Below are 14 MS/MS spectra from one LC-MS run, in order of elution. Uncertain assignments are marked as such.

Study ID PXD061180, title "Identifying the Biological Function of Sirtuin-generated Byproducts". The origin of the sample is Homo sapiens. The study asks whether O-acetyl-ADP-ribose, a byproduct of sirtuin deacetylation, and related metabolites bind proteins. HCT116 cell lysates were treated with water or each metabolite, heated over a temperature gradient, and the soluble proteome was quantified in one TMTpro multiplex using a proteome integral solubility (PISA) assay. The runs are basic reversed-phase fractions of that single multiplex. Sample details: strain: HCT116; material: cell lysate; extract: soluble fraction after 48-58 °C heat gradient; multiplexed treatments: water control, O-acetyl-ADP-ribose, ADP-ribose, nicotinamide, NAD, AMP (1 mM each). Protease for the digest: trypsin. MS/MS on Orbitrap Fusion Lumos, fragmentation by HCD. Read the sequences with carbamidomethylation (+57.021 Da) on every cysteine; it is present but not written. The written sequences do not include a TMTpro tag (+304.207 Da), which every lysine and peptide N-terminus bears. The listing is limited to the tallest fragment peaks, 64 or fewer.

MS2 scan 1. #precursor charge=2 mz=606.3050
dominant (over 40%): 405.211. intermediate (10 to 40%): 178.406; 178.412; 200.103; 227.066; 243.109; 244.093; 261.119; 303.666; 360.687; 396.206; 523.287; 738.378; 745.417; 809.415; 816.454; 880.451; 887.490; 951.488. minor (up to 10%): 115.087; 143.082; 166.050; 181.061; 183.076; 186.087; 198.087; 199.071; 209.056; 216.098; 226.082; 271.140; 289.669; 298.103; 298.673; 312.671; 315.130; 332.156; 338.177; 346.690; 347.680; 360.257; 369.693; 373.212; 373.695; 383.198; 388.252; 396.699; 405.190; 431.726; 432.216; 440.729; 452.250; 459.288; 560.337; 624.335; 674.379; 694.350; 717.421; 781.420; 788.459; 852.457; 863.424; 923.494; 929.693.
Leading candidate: M[Oxidation]ATNAAAQN
Posterior probability: 99%
Fragment matches:
261.119 y2
332.156 y3
452.250 b1
523.287 b2
624.335 b3
738.378 b4
809.415 b5
880.451 b6
951.488 b7
243.109 y2-H2O
244.093 y2-NH3
315.130 y3-NH3
459.288 b2-CH4SO
560.337 b3-CH4SO
674.379 b4-CH4SO
745.417 b5-CH4SO
816.454 b6-CH4SO
863.424 b6-NH3
887.490 b7-CH4SO
781.420 a5
852.457 a6
923.494 a7
271.140 int(AAQ)

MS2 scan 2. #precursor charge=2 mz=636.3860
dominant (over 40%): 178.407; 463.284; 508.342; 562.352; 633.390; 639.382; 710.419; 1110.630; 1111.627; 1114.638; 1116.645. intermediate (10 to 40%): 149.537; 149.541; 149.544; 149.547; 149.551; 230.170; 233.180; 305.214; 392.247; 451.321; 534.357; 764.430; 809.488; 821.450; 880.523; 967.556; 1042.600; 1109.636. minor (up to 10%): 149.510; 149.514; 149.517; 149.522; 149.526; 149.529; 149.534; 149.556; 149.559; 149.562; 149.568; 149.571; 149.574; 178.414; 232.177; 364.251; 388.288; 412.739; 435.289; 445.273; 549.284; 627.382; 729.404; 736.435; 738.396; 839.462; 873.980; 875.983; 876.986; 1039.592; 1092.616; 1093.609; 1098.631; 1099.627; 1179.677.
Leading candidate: SAVAMGK
Posterior probability: 99%
Fragment matches:
451.321 y1
508.342 y2
639.382 y3
710.419 y4
809.488 y5
880.523 y6
392.247 b1
463.284 b2
562.352 b3
633.390 b4
764.430 b5
821.450 b6
445.273 b2-H2O
364.251 a1
435.289 a2
534.357 a3
736.435 a5
627.382 parent-H2O 2+
305.214 whole tag

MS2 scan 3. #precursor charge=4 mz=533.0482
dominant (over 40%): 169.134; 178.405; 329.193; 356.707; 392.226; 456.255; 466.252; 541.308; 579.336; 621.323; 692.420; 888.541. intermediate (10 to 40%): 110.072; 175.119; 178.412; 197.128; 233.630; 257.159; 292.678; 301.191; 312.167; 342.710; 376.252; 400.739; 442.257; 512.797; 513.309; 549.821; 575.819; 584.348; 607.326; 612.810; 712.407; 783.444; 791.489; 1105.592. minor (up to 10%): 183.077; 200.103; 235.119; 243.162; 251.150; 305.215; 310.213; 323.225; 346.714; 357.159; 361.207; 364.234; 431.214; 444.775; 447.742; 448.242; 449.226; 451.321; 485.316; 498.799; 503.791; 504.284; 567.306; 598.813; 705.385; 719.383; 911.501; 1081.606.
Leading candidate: AHAQAQLGCPVIIHPGR
Posterior probability: 99%
Fragment matches:
175.119 y1
329.193 y3
466.252 y4
233.630 y4 2+
579.336 y5
692.420 y6
346.714 y6 2+
791.489 y7
888.541 y8
444.775 y8 2+
1105.592 y10
376.252 b1
513.309 b2
257.159 b2 2+
584.348 b3
292.678 b3 2+
712.407 b4
356.707 b4 2+
783.444 b5
392.226 b5 2+
911.501 b6
456.255 b6 2+
512.797 b7 2+
1081.606 b8
541.308 b8 2+
621.323 b9 2+
719.383 b11 2+
312.167 y3-NH3
448.242 y4-H2O
449.226 y4-NH3
447.742 b6-NH3 2+
503.791 b7-H2O 2+
504.284 b7-NH3 2+
612.810 b9-NH3 2+
485.316 a2
169.134 int(PV-CO)
197.128 int(PV)
200.103 int(AQ)
235.119 int(HP)
251.150 int(IH)
310.213 int(PVI)
357.159 int(CPV)
364.234 int(IIH)
110.072 Imm-H
305.215 whole tag

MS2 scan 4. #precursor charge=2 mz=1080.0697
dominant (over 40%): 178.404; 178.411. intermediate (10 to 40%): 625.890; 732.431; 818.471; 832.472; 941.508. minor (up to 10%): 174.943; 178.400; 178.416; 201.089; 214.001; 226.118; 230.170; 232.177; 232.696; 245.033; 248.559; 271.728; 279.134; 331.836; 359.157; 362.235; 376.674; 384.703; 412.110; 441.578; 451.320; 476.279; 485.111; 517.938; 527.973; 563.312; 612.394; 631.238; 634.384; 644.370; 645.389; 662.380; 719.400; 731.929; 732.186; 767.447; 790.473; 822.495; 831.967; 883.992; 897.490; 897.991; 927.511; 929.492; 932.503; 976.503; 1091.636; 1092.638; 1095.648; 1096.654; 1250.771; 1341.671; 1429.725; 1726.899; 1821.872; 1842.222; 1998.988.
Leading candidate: GNSVGVKPDAEMSPY
Posterior probability: 99%
Fragment matches:
279.134 y2
1341.671 y9
362.235 b1
476.279 b2
563.312 b3
662.380 b4
719.400 b5
818.471 b6
1250.771 b7
625.890 b7 2+
731.929 b9 2+
767.447 b10 2+
831.967 b11 2+
897.490 b12 2+
644.370 b4-H2O
634.384 a4
790.473 a6
631.238 int(PDAEMS)
645.389 int(KPD)
732.431 b9 2+ 13C
832.472 b11 2+ 13C

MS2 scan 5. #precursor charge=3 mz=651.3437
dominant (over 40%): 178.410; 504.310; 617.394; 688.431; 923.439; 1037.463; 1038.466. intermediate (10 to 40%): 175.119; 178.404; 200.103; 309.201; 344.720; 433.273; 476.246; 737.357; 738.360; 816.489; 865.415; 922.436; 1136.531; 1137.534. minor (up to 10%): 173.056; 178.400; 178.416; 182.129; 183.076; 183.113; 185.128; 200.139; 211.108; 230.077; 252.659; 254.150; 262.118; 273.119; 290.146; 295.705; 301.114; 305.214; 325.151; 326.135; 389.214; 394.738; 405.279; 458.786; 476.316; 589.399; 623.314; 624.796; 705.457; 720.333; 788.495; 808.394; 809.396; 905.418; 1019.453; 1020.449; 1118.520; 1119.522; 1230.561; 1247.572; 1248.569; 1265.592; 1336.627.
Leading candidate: QALAQVDGGANFSVDR
Posterior probability: 99%
Fragment matches:
175.119 y1
290.146 y2
389.214 y3
476.246 y4
623.314 y5
737.357 y6
808.394 y7
865.415 y8
922.436 y9
1037.463 y10
1136.531 y11
433.273 b1
504.310 b2
617.394 b3
688.431 b4
816.489 b5
273.119 y2-NH3
720.333 y6-NH3
905.418 y9-NH3
1019.453 y10-H2O
1118.520 y11-H2O
1247.572 y12-NH3
405.279 a1
476.316 a2
589.399 a3
788.495 a5
173.056 int(DG)
185.128 int(AL)
200.103 int(AQ)
230.077 int(DGG)
262.118 int(NF)
301.114 int(DGGA)
305.214 whole tag

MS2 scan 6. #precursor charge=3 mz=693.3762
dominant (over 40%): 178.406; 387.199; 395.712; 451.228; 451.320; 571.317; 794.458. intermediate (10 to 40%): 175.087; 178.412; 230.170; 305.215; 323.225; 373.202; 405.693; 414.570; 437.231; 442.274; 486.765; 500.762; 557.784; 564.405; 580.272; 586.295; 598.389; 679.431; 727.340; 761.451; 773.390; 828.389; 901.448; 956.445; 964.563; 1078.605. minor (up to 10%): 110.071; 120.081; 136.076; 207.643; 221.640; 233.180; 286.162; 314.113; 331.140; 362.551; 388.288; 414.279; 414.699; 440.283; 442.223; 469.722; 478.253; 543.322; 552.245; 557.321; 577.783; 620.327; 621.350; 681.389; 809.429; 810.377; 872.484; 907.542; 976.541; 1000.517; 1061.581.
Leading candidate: HEW[Oxidation]QVNGLDDIK
Posterior probability: 90%
Fragment matches:
451.320 y1
564.405 y2
679.431 y3
794.458 y4
907.542 y5
964.563 y6
1078.605 y7
442.274 b1
221.640 b1 2+
571.317 b2
286.162 b2 2+
773.390 b3
387.199 b3 2+
901.448 b4
451.228 b4 2+
1000.517 b5
500.762 b5 2+
557.784 b6 2+
586.295 b7 2+
1061.581 y7-NH3
442.223 b4-H2O 2+
577.783 b7-NH3 2+
414.279 a1
543.322 a2
331.140 int(W[Oxidation]Q)
110.071 Imm-H
305.215 whole tag

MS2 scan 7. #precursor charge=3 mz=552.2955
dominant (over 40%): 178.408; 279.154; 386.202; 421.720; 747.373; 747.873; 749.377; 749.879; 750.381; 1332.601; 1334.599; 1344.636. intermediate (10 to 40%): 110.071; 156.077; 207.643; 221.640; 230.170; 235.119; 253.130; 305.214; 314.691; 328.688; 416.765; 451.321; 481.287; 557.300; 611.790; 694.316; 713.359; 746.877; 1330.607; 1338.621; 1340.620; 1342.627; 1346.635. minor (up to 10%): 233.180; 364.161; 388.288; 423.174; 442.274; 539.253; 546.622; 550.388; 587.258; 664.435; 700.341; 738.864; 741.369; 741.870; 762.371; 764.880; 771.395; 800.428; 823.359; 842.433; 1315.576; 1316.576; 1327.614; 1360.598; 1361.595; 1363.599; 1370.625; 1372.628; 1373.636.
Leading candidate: not identified

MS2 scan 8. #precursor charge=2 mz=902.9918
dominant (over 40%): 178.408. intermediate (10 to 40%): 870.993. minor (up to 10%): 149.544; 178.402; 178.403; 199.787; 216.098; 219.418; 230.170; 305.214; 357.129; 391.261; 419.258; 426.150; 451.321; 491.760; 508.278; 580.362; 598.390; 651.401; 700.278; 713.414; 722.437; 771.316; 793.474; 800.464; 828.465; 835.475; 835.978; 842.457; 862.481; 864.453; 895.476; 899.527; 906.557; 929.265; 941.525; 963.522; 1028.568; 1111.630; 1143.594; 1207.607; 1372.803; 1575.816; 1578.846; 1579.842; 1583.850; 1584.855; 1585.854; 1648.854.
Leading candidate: NM[Oxidation]QGLVEDFK
Posterior probability: 90%
Fragment matches:
451.321 y1
598.390 y2
713.414 y3
842.457 y4
941.525 y5
1111.630 y7
419.258 b1
864.453 b5
963.522 b6
1207.607 b8
899.527 b6-CH4SO
1028.568 b7-CH4SO
1143.594 b8-CH4SO
391.261 a1
870.993 parent-CH4SO 2+
305.214 whole tag

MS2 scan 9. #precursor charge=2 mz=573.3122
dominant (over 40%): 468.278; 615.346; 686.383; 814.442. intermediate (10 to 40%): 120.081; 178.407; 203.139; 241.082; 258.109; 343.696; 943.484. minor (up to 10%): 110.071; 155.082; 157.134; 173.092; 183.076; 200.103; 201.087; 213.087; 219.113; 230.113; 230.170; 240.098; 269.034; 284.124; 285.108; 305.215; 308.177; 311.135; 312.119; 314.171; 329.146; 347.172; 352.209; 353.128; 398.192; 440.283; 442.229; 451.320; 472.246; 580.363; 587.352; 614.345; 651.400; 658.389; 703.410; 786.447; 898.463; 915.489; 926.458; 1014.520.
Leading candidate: YFAQEAL
Posterior probability: 85%
Competing matches: YFAQEAI - 15%
Fragment matches (first sequence):
203.139 y2
468.278 b1
615.346 b2
686.383 b3
814.442 b4
943.484 b5
1014.520 b6
314.171 y3-H2O
442.229 y4-H2O
926.458 b5-NH3
440.283 a1
587.352 a2
658.389 a3
786.447 a4
915.489 a5
173.092 int(EA-CO)
183.076 int(EA-H2O)
200.103 int(AQ)
201.087 int(EA)
219.113 int(FA)
230.113 int(QE-CO)
240.098 int(QE-H2O)
258.109 int(QE)
311.135 int(AQE-H2O)
329.146 int(AQE)
347.172 int(FAQ)
120.081 Imm-F
305.215 whole tag

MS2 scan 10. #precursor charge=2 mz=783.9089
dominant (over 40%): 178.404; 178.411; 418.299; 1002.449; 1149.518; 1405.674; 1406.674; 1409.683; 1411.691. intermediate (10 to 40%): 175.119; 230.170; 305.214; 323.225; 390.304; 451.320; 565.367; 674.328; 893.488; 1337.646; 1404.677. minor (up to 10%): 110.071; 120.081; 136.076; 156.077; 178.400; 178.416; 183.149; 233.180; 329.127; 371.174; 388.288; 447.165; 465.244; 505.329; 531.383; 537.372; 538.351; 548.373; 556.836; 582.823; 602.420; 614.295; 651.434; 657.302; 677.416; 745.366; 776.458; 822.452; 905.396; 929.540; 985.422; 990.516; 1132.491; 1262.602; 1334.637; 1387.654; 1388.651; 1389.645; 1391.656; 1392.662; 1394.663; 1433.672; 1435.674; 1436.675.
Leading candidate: LFPCAPLCER
Posterior probability: 99%
Fragment matches:
175.119 y1
674.328 y5
745.366 y6
905.396 y7
1002.449 y8
1149.518 y9
418.299 b1
565.367 b2
822.452 b4
893.488 b5
447.165 y3-NH3
657.302 y5-NH3
985.422 y8-NH3
1132.491 y9-NH3
390.304 a1
537.372 a2
329.127 int(PCA)
371.174 int(PLC)
120.081 Imm-F
305.214 whole tag

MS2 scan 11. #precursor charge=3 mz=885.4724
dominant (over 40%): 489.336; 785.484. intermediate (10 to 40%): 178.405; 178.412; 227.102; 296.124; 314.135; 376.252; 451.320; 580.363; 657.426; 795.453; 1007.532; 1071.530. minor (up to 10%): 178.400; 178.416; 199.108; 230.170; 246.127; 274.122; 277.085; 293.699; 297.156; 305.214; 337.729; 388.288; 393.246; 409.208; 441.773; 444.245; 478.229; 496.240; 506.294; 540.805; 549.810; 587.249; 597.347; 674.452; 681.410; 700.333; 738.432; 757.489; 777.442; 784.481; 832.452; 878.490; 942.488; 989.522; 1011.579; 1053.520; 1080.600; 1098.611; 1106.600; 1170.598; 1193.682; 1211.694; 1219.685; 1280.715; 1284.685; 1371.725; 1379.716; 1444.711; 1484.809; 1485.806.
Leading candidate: ALPAQPESLCIVEM[Oxidation]GGTEK
Posterior probability: 99%
Fragment matches:
451.320 y1
580.363 y2
681.410 y3
738.432 y4
795.453 y5
942.488 y6
1071.530 y7
1170.598 y8
376.252 b1
489.336 b2
657.426 b4
785.484 b5
1011.579 b7
1098.611 b8
1211.694 b9
1371.725 b10
1484.809 b11
777.442 y5-H2O
878.490 y6-CH4SO
1007.532 y7-CH4SO
1053.520 y7-H2O
1106.600 y8-CH4SO
1219.685 y9-CH4SO
1379.716 y10-CH4SO
1080.600 b8-H2O
1193.682 b9-H2O
757.489 a5
199.108 int(PE-CO)
227.102 int(PE)
246.127 int(LC-CO)
274.122 int(LC)
277.085 int(EM[Oxidation])
296.124 int(PES-H2O)
297.156 int(PAQ)
314.135 int(PES)
587.249 int(PESLC)
700.333 int(PESLCI)
305.214 whole tag
1485.806 b11 13C

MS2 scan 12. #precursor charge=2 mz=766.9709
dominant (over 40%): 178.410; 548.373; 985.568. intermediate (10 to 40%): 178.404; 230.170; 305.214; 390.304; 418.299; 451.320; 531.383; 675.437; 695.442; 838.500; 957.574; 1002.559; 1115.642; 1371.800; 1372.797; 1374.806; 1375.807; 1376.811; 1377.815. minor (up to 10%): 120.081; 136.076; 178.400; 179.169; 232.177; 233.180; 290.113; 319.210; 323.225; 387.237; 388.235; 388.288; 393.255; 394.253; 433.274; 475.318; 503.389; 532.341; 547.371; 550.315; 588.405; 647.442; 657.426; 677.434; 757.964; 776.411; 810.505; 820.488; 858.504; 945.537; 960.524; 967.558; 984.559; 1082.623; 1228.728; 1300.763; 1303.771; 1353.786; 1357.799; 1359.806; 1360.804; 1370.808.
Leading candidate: LLGSYFPK
Posterior probability: 99%
Fragment matches:
451.320 y1
548.373 y2
695.442 y3
858.504 y4
945.537 y5
1002.559 y6
1115.642 y7
418.299 b1
531.383 b2
588.405 b3
675.437 b4
838.500 b5
985.568 b6
1082.623 b7
677.434 y3-H2O
657.426 b4-H2O
820.488 b5-H2O
967.558 b6-H2O
390.304 a1
503.389 a2
647.442 a4
810.505 a5
957.574 a6
757.964 parent-H2O 2+
120.081 Imm-F
136.076 Imm-Y
305.214 whole tag

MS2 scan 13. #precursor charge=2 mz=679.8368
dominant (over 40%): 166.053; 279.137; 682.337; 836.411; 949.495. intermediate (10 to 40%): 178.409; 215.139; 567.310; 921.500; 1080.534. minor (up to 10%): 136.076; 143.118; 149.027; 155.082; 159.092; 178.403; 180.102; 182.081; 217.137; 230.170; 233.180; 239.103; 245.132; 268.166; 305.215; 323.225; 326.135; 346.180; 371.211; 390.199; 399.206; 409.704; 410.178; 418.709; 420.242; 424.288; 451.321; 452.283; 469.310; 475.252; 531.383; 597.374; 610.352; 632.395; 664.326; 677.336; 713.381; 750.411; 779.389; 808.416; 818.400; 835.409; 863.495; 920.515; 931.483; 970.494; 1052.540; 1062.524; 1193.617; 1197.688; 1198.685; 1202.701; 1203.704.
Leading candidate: FDDPGLMLM[Oxidation]
Posterior probability: 99%
Fragment matches:
166.053 y1
279.137 y2
410.178 y3
677.336 y6
452.283 b1
567.310 b2
682.337 b3
779.389 b4
836.411 b5
949.495 b6
1080.534 b7
1193.617 b8
215.139 y2-CH4SO
346.180 y3-CH4SO
664.326 b3-H2O
818.400 b5-H2O
931.483 b6-H2O
1062.524 b7-H2O
424.288 a1
808.416 a5
921.500 a6
1052.540 a7
155.082 int(PG)
217.137 int(LM-CO)
245.132 int(LM)
268.166 int(PGL)
399.206 int(PGLM)
305.215 whole tag

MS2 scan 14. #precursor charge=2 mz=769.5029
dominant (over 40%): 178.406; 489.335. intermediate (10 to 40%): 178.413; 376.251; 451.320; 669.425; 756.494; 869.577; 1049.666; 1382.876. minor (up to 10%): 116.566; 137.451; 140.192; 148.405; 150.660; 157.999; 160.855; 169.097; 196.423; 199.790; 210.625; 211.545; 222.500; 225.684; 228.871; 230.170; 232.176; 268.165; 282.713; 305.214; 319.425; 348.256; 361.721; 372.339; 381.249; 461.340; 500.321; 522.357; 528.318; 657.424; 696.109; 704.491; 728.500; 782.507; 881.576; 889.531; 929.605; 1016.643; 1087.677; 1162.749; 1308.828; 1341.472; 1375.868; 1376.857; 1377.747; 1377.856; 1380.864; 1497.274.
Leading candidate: AIPAVIFAK
Posterior probability: 99%
Fragment matches:
451.320 y1
522.357 y2
669.425 y3
782.507 y4
881.576 y5
1049.666 y7
1162.749 y8
376.251 b1
489.335 b2
657.424 b4
756.494 b5
869.577 b6
1016.643 b7
1087.677 b8
348.256 a1
461.340 a2
728.500 a5
169.097 int(PA)
268.165 int(PAV)
381.249 int(IPAV)
528.318 int(PAVIF)
305.214 whole tag